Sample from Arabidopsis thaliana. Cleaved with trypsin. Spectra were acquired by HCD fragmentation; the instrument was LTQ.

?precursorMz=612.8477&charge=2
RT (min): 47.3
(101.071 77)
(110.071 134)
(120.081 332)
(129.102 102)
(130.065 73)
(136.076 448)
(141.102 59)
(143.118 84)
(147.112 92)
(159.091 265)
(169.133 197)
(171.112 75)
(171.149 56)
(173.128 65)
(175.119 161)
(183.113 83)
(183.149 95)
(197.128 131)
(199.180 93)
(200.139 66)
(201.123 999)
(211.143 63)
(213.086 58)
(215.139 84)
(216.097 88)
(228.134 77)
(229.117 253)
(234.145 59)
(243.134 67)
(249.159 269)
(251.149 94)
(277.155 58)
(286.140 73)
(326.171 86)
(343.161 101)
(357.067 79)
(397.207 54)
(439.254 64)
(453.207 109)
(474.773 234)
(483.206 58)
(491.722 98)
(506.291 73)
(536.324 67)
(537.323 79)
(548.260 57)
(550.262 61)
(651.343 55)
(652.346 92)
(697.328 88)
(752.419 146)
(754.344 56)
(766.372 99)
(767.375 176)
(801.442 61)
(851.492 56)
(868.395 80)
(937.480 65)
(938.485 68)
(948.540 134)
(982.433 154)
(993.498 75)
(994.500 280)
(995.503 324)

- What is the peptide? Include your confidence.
  LYPVEILYSK [0.99]

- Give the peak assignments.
  129.10: y1-H2O
136.08: imm. Y
147.11: y1
234.15: y2
249.16: a2
277.16: b2
397.21: y3
474.77: y8(2+)
752.42: y6
851.49: y7
948.54: y8
Probable co-eluting peptide: DLGGLDDTIFR, 2+, precursor 611.31. Ions: y1 175.12, b2 229.12, b3 286.14, b4 343.16, y5 651.34, y6 766.37, y9 993.50